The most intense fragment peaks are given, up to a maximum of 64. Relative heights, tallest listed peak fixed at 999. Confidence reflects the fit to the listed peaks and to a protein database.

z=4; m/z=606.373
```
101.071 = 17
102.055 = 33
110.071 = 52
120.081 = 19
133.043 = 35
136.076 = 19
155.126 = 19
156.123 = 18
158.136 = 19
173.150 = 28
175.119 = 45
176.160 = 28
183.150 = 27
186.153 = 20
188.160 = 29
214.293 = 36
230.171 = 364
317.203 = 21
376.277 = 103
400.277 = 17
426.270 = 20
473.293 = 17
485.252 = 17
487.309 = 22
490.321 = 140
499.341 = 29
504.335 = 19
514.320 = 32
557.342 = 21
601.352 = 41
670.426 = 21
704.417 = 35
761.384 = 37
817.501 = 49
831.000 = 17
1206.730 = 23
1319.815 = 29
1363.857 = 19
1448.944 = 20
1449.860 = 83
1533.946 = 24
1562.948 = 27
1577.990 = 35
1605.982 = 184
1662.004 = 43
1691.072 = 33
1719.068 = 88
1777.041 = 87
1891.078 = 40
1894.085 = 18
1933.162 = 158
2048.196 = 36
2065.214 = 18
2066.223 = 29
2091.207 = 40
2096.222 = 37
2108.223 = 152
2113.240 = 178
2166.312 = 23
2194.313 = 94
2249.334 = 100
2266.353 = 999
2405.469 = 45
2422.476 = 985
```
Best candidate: [+229.1629]-SSSTK[+229.1629]GK[+229.1629]LELVDNK[+229.1629]
Certainty: high
Modifications: a TMT 6/10/11-plex tag on the N-terminus, a TMT 6/10/11-plex tag on K5, a TMT 6/10/11-plex tag on K7 and a TMT 6/10/11-plex tag on K14
Theoretical neutral mass: 2421.4614 Da
Cleavages seen: 6 of 13
Source protein: Serine/threonine-protein kinase PRP4 homolog (PRP4K, Q13523)
Organism: Homo sapiens
Measured neutral mass: 2421.463 Da
Order taken from the database: S2-K7, L8-E9, V11-D12
Peak identities: 2422.476 -> prec | 230.171 -> cleaved tag | 1605.982 -> b9 | 1933.162 -> b12 | 490.321 -> y2 | 376.277 -> y1 | 1719.068 -> b10 | 817.501 -> y5 | 704.417 -> y4 | 1577.990 -> a9 | 102.055 -> immonium E | 1691.072 -> a10 | 317.203 -> b1 | 1363.857 -> b7 | 473.293 -> y2-17

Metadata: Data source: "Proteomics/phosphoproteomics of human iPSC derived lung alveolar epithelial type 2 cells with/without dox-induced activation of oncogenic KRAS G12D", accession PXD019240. Sampled organism(s): Homo sapiens. The sample: strain: iPSC line with NKX2-1 GFP and SFTPC tdTomato reporters; material: iPSC-derived alveolar epithelial type 2 cells; genotype: doxycycline-inducible KRAS G12D in AAVS1; extract: whole proteome; tmt mix: doxycycline vs vehicle. Peptides were generated by digestion with trypsin. What were the spectra measured on? Q Exactive HF-X. The peak lists were processed by MaxQuant, which moves fragments of known charge to their 1+ m/z.